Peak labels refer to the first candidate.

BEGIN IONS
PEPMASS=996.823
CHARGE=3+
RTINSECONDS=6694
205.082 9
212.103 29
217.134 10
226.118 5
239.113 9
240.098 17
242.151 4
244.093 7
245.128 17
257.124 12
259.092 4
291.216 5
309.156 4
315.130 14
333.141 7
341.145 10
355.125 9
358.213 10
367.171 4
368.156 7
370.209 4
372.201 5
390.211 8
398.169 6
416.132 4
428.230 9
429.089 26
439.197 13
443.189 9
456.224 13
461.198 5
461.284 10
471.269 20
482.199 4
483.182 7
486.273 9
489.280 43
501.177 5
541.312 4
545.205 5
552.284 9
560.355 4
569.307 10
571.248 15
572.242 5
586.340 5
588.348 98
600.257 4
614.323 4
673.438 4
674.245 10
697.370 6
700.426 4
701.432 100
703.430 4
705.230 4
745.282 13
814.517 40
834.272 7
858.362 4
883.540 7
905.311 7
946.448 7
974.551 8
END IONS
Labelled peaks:
- y2, 205.082
- y3, 333.141
- y4, 461.198
- b3, 390.211
- b4, 489.280
- b5, 588.348
- b6, 701.432
- b7, 814.517
- b8, 974.551
- y3-H2O, 315.130
- y4-H2O, 443.189
- y5-H2O, 571.248
- b3-H2O, 372.201
- b4-H2O, 471.269
- a4, 461.284
- a5, 560.355
- a6, 673.438
- int PN, 212.103
- int PF-CO, 217.134
- int PQ, 226.118
- int IQ, 242.151
- int QD, 244.093
- int PF, 245.128
- int QQ, 257.124
- int PNP, 309.156
- int PQD, 341.145
- int PFI, 358.213
- int IQQ, 370.209
- int PQDG, 398.169
- int PNPF, 456.224
- int VLIC[+57.0215], 486.273
- int C[+57.0215]PQD, 501.177
- int PQDGM[+15.9949], 545.205
- int PNPFI, 569.307
- int PQDGM[+15.9949]E, 674.245
- int PNPFIQ, 697.370
Best match: [+144.1021]-GTSVVLIC[+57.0215]PQDGM[+15.9949]EAIPNPFIQQQDA (90%)
Modified residues: an iTRAQ 4-plex tag on the N-terminus, carbamidomethylation on C8 and oxidation on M13; Molecular formula: C126[13C]3H206N33[15N]O43S2; Bond coverage: 9 of 25; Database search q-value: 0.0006; Protein match: U6 snRNA-associated Sm-like protein LSm7 (LSM7, Q9UK45); Residues: 78-103; Species: Homo sapiens

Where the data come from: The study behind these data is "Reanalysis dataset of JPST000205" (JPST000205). Species of origin: Homo sapiens. Sample details: strain: HCT116; material: cells; health: colorectal cancer; itraq mix: metastatic clone (116, 117) vs non-metastatic parent clone (114, 115). Proteins were proteolysed with trypsin. The experiment used LTQ Orbitrap Velos as its mass spectrometer.